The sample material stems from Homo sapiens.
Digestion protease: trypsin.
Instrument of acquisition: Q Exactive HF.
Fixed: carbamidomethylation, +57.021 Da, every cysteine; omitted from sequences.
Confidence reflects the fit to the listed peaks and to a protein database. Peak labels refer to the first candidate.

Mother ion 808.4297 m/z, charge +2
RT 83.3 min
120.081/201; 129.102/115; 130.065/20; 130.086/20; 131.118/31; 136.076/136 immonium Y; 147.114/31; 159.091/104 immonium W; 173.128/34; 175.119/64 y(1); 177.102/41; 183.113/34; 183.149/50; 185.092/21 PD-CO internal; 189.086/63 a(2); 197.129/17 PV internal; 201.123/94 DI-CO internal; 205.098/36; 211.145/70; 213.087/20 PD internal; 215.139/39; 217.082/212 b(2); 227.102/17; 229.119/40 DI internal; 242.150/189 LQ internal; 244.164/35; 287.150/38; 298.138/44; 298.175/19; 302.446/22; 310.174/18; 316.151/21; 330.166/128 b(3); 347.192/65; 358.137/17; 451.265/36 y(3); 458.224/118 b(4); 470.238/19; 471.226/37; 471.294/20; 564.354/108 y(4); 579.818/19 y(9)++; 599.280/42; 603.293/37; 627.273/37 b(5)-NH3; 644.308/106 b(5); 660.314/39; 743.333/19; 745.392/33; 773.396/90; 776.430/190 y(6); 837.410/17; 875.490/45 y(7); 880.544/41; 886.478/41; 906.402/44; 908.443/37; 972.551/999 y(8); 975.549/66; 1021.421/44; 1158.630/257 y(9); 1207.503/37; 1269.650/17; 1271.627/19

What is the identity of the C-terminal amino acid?
That is arginine (R).

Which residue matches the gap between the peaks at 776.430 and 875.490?
Observed difference: 99.060. Matching residue: valine (V). Residue mass: 99.068.

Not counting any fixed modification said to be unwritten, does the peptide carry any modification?
Modifications to report: none.

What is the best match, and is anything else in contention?
SELQWPVPDIYLR
Assignment confidence: confident
Not ruled out: none found

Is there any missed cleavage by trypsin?
It has none.

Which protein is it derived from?
Apolipoprotein B-100 (APOB, P04114), residues 2682 to 2694.

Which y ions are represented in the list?
y1, y3, y4, y6, y7, y8 and y9.

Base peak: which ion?
The peak at m/z 972.551 belongs to y(8), i.e. the last 8 residues (PVPDIYLR), charge 1+.